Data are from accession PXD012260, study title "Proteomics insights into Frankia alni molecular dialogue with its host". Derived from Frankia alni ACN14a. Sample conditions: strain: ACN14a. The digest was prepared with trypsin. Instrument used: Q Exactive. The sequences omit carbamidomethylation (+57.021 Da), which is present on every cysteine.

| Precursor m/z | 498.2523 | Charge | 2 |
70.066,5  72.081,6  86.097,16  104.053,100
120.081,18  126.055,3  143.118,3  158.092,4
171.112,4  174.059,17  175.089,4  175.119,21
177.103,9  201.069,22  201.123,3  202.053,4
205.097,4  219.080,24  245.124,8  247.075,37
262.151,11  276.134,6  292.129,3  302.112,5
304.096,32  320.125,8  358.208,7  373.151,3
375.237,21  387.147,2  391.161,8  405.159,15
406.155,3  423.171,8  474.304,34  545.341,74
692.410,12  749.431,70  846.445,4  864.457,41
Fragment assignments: 175.12 = y1 | 262.15 = y2 | 375.24 = y3 | 474.30 = y4 | 545.34 = y5 | 692.41 = y6 | 749.43 = y7 | 864.46 = y8 | 247.08 = b2 | 304.10 = b3 | 158.09 = y1-NH3 | 245.12 = y2-NH3 | 358.21 = y3-NH3 | 846.45 = y8-H2O | 219.08 = a2 | 143.12 = int(AV-CO) | 171.11 = int(AV) | 177.10 = int(GF-CO) | 201.12 = int(LS) | 205.10 = int(GF) | 276.13 = int(GFA) | 320.13 = int(DGF) | 391.16 = int(DGFA) | 72.08 = imm V | 86.10 = imm L/I | 104.05 = imm M | 120.08 = imm F
Best match: MDGFAVLSR (confidence 0.99)
Mass error: -0.6 ppm; Intensity explained: 86%; Cleavages seen: 8 of 8; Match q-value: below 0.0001; Protein match: Two-component system response regulator (FRAAL6583, Q0RBI0); Residues: 31-39; Precursor neutral mass: 994.490 Da; Stretches of unproven order: none